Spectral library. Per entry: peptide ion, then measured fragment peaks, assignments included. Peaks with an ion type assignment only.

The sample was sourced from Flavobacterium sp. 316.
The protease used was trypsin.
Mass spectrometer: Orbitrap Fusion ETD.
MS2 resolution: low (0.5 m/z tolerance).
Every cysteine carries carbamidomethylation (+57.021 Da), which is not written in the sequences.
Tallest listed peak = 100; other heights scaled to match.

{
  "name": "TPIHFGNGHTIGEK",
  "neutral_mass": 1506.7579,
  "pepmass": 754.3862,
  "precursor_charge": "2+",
  "peak_mz": [147.24,171.07,199.21,312.14,333.27,446.25,449.28,547.22,704.05,745.73,912.47,1059.59,1060.49,1196.65],
  "RelativeIntensity": [99,100,54,88,82,59,54,67,44,55,66,88,44,42],
  "ion": ["y1","a2","b2","b3","y3","y4","b4","y5","y13^2+","precursor-H2O^2+","y9","y10","y10 13C","y11"]
}
Conf.: secure

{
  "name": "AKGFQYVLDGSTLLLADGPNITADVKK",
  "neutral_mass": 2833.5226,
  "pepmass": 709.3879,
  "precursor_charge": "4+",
  "peak_mz": [129.14,136.09,147.10,245.16,275.27,374.27,489.38,514.32,515.30,521.97,532.32,560.36,661.43,662.46,671.54,695.38,794.39,907.40,985.60,1042.55,1043.52,1157.61,1158.65,1173.69,1228.68,1229.65,1341.70,1342.73],
  "RelativeIntensity": [100,83,35,46,30,37,21,22,22,49,27,28,70,36,30,54,43,23,22,50,33,47,27,36,38,34,22,21],
  "ion": ["y1-H2O or b3^2+","immonium Y","y1","y4^2+","y2","y3","y4","b5-H2O","b5-NH3","y10^2+","b5","y5","y6","y6 13C","y13^2+","b6","b7","b8","y9","y10","y10 13C","y11","y11 13C","b23^2+","y12","y12 13C","y13","y13 13C"]
}
Conf.: secure

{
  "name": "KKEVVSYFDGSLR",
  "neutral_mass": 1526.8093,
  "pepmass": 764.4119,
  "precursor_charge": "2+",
  "peak_mz": [136.07,175.23,240.15,257.25,386.25,432.32,433.28,457.36,485.28,694.41,700.64,857.43,858.36,944.50,945.38,1043.61,1044.53,1142.57,1143.57,1271.65,1272.69],
  "RelativeIntensity": [21,37,39,49,20,100,19,15,28,31,27,24,15,84,49,86,48,46,33,69,42],
  "ion": ["immonium Y","y1","b2-NH3","b2","b3","y4","y4 13C","a4","b4","y6","y12^2+","y7","y7 13C","y8","y8 13C","y9","y9 13C","y10","y10 13C","y11","y11 13C"]
}
Conf.: secure